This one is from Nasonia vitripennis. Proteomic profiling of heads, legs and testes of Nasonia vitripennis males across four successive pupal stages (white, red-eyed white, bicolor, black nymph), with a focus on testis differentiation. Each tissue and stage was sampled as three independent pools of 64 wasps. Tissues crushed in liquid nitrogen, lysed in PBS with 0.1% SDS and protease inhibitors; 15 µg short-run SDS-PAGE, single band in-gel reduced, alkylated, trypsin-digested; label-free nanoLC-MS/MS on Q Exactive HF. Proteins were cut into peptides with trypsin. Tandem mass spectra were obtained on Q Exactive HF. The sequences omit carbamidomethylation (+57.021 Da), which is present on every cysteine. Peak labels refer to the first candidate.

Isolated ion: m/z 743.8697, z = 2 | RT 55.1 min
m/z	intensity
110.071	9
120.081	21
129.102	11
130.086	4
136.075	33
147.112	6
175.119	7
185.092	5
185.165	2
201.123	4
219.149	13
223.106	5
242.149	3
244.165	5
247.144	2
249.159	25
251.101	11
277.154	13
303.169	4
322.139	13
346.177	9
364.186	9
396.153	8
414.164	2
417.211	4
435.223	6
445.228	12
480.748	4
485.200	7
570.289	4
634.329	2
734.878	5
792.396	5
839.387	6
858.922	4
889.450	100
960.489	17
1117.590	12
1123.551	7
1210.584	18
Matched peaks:
| m/z | ion |
|---|---|
| 175.12 | y1 +R |
| 634.33 | y6 |
| 792.40 | y8 +GT |
| 889.45 | y9 +P |
| 445.23 | y9(2+) |
| 960.49 | y10 +A |
| 480.75 | y10(2+) |
| 1123.55 | y11 +Y |
| 1210.58 | y12 +S |
| 277.15 | b2 +LY |
| 364.19 | b3 +S |
| 346.18 | b3-H2O |
| 249.16 | a2 |
| 223.11 | int. YS-CO |
| 251.10 | int. YS |
| 322.14 | int. SYA |
| 396.15 | int. YSY-H2O |
| 414.16 | int. YSY |
| 485.20 | int. YSYA |
| 120.08 | Imm-F |
| 136.08 | Imm-Y |
Match: LYSYAPGTGSFAPR
Match confidence: 99%
Modifications: none | Theoretical neutral mass: 1485.7252 Da | Mass error: -0.3 ppm | Matched intensity: 75% | Bond coverage: 7 of 13 | Protein: CHK kinase-like domain-containing protein (100123381, A0A7M7ITC5) | Order taken from the database: L1-Y2, G7-T8, G9-P13